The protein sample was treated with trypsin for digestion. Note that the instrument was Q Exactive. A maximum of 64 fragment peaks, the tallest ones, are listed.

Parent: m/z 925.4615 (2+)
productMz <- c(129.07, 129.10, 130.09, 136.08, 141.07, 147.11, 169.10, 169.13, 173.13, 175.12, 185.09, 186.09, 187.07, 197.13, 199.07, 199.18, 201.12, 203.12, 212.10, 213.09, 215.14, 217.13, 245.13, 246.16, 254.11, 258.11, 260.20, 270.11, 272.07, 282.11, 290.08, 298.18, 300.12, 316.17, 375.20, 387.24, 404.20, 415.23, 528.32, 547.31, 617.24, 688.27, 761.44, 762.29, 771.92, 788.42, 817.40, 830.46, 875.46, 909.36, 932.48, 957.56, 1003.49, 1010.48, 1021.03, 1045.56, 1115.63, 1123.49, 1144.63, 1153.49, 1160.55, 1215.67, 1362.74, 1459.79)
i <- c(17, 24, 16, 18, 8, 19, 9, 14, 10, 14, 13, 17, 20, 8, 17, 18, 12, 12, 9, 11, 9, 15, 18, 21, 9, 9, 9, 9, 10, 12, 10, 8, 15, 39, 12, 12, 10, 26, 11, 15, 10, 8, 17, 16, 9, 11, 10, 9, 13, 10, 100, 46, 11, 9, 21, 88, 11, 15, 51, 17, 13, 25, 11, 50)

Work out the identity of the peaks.
175.12 is y1, 246.16 is y2, 272.07 is b2-18, 290.08 is b2, 316.17 is internal PFA, 375.20 is y3, 415.23 is internal PFAV, 528.32 is internal PFAVI, 617.24 is b5-18, 688.27 is b6-18, 771.92 is y15-18^2+, 788.42 is y7, 875.46 is y8, 932.48 is y9, 1045.56 is y10, 1144.63 is y11, 1215.67 is y12, 1362.74 is y13, 1459.79 is y14

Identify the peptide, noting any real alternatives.
EC(cam)TPFAVIGSNTVVEAR (prob. 99%)
Apparently also in the isolation window: GAGETTGVVHFEQESESAPVTLTGEIK, charge 3, m/z 925.12; its peaks: 129.07 is b2, 147.11 is y1, 186.09 is b3, 260.20 is y2, 547.31 is y5, 761.44 is y7, 957.56 is y9, 1115.63 is y11